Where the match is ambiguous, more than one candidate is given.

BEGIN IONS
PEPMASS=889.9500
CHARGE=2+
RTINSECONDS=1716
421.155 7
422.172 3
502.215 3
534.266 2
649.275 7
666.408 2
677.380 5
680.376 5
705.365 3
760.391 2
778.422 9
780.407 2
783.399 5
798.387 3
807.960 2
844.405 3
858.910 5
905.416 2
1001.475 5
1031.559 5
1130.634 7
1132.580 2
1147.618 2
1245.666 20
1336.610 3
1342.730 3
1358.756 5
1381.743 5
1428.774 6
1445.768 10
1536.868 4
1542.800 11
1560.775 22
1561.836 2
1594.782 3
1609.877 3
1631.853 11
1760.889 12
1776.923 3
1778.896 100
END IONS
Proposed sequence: LAGQGIHTPGVVDISDAE, 99%
Modifications: none; Monoisotopic mass: 1777.8846 Da; Mass error: +0.5 ppm; Bond coverage: 10 of 17; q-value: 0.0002; Specificity: one end was not made by the enzyme
Peak annotations: 421.16 -> y4, 649.28 -> y6, 677.38 -> b7, 778.42 -> b8, 1001.48 -> y10, 1031.56 -> b11, 1130.63 -> b12, 1245.67 -> b13, 1358.76 -> b14, 1428.77 -> b15-17, 1445.77 -> b15, 1542.80 -> b16-18, 1560.78 -> b16, 1594.78 -> y16, 1631.85 -> b17, 1778.90 -> precursor

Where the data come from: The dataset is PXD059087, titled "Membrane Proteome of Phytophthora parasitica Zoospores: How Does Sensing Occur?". Taxon: Phytophthora nicotianae. Conditions of this sample: material: zoospore flagella membrane fraction; time: zoospore stage; medium: V8 liquid medium, then 2% water agar for 7 days, zoospores released in water; extract: membrane-enriched (Mem-PER), SDS-PAGE gel band in-gel tryptic digest. Protease for the digest: trypsin. The spectra were recorded on timsTOF Pro.